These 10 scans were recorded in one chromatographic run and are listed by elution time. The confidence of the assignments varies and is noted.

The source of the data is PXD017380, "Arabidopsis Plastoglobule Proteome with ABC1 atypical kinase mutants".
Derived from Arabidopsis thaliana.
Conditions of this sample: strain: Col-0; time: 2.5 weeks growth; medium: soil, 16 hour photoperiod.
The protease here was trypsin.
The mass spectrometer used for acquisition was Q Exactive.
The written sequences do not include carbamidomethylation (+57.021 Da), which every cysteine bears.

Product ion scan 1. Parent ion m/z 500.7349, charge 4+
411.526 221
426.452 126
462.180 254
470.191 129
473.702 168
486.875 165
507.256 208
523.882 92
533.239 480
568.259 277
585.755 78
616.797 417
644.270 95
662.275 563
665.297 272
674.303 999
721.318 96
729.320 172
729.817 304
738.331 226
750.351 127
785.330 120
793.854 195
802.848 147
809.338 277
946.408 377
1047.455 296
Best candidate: QGLPEQN(+0.98)GKTHFEAGDDR
Posterior probability: 95%
Not ruled out: none
What each peak is: 411.526 [y11+++], 470.191 [int PEQN(+0.98)], 473.702 [y8++], 507.256 [b5-H2O+], 533.239 [y5+], 616.797 [y11++], 644.270 [y6-H2O+], 662.275 [y6+], 665.297 [y12-H2O++], 674.303 [y12++], 729.320 [y13-H2O++], 729.817 [y13-NH3++], 738.331 [y13++], 750.351 [b7-H2O+], 793.854 [y14-H2O++], 802.848 [y14++], 809.338 [y7+], 946.408 [y8+], 1047.455 [y9+]

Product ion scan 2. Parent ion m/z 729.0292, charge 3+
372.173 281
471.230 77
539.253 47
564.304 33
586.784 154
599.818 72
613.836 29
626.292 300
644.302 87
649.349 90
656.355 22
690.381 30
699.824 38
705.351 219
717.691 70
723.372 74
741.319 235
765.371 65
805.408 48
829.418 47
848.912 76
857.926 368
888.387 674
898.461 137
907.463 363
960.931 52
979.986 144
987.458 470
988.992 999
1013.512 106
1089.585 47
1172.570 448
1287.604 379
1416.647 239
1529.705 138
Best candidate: AHYVGKLEN(+0.98)GKVFDSSYNR
Posterior probability: 99%
Not ruled out: none
What each peak is: 372.173 [b3+], 471.230 [b4+], 539.253 [y4+], 586.784 [y10++], 599.818 [b11++], 626.292 [y5+], 644.302 [y11++], 649.349 [b12++], 656.355 [b6+], 699.824 [y12-H2O++], 705.351 [y18+++], 741.319 [y6+], 765.371 [y13++], 829.418 [y14++], 848.912 [y15-H2O++], 857.926 [y15++], 888.387 [y7+], 907.463 [y16++], 979.986 [y17-H2O++], 987.458 [y8+], 988.992 [y17++], 1013.512 [b9+], 1172.570 [y10+], 1287.604 [y11+], 1416.647 [y12+], 1529.705 [y13+]

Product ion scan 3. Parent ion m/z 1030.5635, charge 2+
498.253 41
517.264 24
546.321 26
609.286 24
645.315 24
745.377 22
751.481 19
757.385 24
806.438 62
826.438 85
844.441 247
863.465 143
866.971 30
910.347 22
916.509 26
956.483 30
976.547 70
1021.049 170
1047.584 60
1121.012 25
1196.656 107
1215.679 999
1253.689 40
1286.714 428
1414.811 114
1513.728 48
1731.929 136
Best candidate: EVVSTEKAPAALGPYSQAIK at M+1
Posterior probability: 90%
Not ruled out: none
What each peak is: 498.253 [b5-H2O+], 546.321 [y5+], 645.315 [b6+], 806.438 [y7+], 826.438 [b8-H2O+], 844.441 [b8+], 863.465 [y8+], 976.547 [y9+], 1021.049 [precursor-H2O++], 1047.584 [y10+], 1196.656 [b12+], 1215.679 [y12+], 1253.689 [b13+], 1286.714 [y13+], 1414.811 [y14+], 1731.929 [y17+]

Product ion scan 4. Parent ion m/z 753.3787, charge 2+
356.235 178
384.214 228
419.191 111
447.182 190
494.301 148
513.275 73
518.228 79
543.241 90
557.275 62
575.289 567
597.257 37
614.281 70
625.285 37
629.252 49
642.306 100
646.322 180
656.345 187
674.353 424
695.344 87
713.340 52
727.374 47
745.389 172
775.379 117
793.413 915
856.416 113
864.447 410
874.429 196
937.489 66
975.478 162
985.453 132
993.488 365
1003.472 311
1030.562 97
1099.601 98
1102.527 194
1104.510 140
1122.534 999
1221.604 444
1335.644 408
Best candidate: AVNVEEAPSDFKVT
Posterior probability: 99%
Not ruled out: none
What each peak is: 494.301 [y4+], 513.275 [b5+], 625.285 [b6-NH3+], 642.306 [b6+], 674.353 [int PSDFKV], 695.344 [b7-H2O+], 713.340 [b7+], 793.413 [y7+], 864.447 [y8+], 975.478 [y9-H2O+], 993.488 [y9+], 1104.510 [y10-H2O+], 1122.534 [y10+], 1221.604 [y11+], 1335.644 [y12+]

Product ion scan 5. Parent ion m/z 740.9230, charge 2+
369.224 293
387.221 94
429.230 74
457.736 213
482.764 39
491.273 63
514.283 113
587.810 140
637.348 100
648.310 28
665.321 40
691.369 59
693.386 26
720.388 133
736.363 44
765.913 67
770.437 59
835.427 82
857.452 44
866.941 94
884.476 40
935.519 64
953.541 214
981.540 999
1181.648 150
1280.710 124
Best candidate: TVVSIPNGPS(+27.99)ALAVK
Posterior probability: 35%
Not ruled out: none
What each peak is: 387.221 [b4+], 482.764 [y10-NH3++], 491.273 [y10++], 693.386 [b7-H2O+], 770.437 [y8+], 884.476 [y9+], 981.540 [y10+], 1181.648 [y12+], 1280.710 [y13+]

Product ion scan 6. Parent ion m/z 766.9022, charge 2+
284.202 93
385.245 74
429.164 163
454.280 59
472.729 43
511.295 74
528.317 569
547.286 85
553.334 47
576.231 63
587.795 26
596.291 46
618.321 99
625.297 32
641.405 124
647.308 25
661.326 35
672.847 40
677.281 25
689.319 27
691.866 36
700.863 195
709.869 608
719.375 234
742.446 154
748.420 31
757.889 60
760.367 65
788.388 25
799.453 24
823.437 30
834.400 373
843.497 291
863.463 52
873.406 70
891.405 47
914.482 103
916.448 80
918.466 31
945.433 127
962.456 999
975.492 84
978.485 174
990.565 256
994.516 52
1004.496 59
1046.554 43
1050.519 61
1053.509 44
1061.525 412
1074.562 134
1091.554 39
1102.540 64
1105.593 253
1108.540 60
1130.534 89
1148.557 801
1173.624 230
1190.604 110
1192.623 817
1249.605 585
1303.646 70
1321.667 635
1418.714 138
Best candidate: GLLTSVQDTAS(+27.99)SVAR
Posterior probability: 45%
Not ruled out: GLLTSVQDTASS(+27.99)VAR, probability 45%
What each peak is for the leading candidate: 284.202 [b3+], 385.245 [b4+], 472.729 [y9-H2O++], 547.286 [y5+], 553.334 [b6-H2O+], 618.321 [y6+], 625.297 [y12++], 672.847 [y13-H2O++], 719.375 [y7+], 757.889 [precursor-H2O++], 834.400 [y8+], 945.433 [y9-NH3+], 962.456 [y9+], 1061.525 [y10+], 1130.534 [y11-H2O+], 1148.557 [y11+], 1249.605 [y12+]

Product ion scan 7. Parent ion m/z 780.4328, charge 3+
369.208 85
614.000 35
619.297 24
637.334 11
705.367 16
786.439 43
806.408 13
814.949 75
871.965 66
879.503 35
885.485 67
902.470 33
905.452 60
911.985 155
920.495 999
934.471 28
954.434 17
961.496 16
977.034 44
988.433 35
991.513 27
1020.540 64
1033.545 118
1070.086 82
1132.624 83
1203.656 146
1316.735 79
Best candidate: TVVSIPNGPSALAVKEAAW(+31.99)GLAR
Posterior probability: 80%
Not ruled out: none
What each peak is: 369.208 [b4-H2O+], 705.367 [y6+], 786.439 [y15++], 814.949 [y16++], 871.965 [y17++], 905.452 [y8+], 911.985 [y18-NH3++], 920.495 [y18++], 977.034 [y19++], 1020.540 [y20++], 1033.545 [y9+], 1070.086 [y21++], 1132.624 [y10+], 1203.656 [y11+], 1316.735 [y12+]

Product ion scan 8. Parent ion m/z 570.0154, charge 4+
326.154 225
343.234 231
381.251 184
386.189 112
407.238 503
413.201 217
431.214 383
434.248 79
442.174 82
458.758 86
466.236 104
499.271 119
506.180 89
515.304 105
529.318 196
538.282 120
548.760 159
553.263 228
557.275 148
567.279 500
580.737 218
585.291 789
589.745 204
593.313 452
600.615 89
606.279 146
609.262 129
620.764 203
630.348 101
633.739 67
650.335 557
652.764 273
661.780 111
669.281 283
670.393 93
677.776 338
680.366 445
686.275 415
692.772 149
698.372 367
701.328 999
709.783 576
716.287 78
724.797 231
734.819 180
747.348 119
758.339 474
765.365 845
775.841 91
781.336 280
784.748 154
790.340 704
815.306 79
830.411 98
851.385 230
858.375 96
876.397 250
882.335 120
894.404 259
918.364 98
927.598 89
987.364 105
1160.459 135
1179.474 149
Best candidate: LTESPGLINSSPYEDGWM(+15.99)IK plus an aluminium ion in place of three protons (+23.958 Da), site not determined
Posterior probability: 35%
Not ruled out: none
What each peak is: 343.234 [y3-CH4SO+], 381.251 [int PGLI], 407.238 [y3+], 413.201 [b4-H2O+], 431.214 [b4+], 529.318 [y4-CH4SO+], 567.279 [b6-H2O+], 580.737 [y9-H2O++], 585.291 [b6+], 589.745 [y9++], 593.313 [y4+], 650.335 [y5+], 680.366 [b7-H2O+], 698.372 [b7+], 724.797 [y12-H2O++], 747.348 [y6-H2O+], 758.339 [y13-CH4SO++], 765.365 [y6+], 781.336 [y13-H2O++], 790.340 [y13++], 918.364 [y7+], 1160.459 [y9-H2O+]

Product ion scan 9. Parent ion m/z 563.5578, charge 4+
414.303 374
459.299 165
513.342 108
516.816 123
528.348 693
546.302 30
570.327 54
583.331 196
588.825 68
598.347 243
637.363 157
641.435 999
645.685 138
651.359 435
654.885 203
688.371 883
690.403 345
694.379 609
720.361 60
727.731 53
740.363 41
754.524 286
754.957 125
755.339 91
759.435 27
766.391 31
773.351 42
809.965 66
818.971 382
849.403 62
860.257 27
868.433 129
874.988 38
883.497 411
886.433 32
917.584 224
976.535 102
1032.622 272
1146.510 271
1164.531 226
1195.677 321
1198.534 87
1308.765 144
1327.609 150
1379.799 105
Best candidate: AVEWEEKALYDYLLNPK(+42.05)K
Posterior probability: 80%
Not ruled out: AVEWEEKALYDYLLNPKK(+42.05), probability 5%
What each peak is for the leading candidate: 414.303 [y3+], 459.299 [y7++], 516.816 [y8++], 528.348 [y4+], 598.347 [y9++], 641.435 [y5+], 651.359 [y15+++], 654.885 [y10++], 690.403 [y11++], 694.379 [y16+++], 754.524 [y6+], 809.965 [y13-H2O++], 818.971 [y13++], 874.988 [y14-NH3++], 883.497 [y14++], 917.584 [y7+], 976.535 [y15++], 1032.622 [y8+], 1195.677 [y9+], 1308.765 [y10+], 1379.799 [y11+]

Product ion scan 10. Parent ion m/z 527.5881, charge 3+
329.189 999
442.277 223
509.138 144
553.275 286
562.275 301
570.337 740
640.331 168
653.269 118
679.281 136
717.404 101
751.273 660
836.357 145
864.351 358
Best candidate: DWGVPGDLFGALPGR and an aluminium ion in place of three protons (+23.958 Da), position not fixed by the fragments
Posterior probability: 90%
Not ruled out: none
What each peak is: 329.189 [y3+], 442.277 [y4+], 553.275 [y11-H2O++], 562.275 [y11++], 570.337 [y6+], 640.331 [y13++], 717.404 [y7+], 751.273 [b7+], 836.357 [a8+], 864.351 [b8+]